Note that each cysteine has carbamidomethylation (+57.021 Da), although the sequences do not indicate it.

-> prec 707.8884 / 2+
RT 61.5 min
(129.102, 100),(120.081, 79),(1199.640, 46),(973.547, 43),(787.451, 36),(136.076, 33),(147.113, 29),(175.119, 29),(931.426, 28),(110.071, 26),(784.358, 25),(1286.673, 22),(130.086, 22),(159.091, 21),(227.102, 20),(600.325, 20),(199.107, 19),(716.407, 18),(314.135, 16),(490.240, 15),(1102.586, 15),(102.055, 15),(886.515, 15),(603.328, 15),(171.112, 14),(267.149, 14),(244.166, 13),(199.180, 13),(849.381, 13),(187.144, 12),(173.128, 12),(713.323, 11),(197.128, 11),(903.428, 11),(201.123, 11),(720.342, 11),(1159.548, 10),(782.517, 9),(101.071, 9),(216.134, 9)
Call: KSPESVALIWER
Reliability: very strong
Formula: C64H103N17O19
Monoisotopic mass: 1413.7616 Da
Explained intensity: 40%
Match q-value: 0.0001
Protein match: Acetyl-coenzyme A synthetase 2-like, mitochondrial (ACSS1, Q9NUB1)
Taxon: Homo sapiens
Order taken from the database: W10-E11
Ion assignments:
y1 +R 175.119
y3 +WE 490.240
y4 +I 603.328
y5 +L 716.407
y6 +A 787.451
y7 +V 886.515
y8 +S 973.547
y9 +E 1102.586
y10 +P 1199.640
y10^2 600.325
y11 +S 1286.673
b2 +KS 216.134
b2-NH3 199.107
internal SPE 314.135
E immonium 102.055
W immonium 159.091

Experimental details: Material from Homo sapiens was analysed. Recorded for this sample: strain: VCaP; material: prostate cancer cell line. The peptides result from digestion with trypsin. These are HCD spectra acquired on Q Exactive Plus.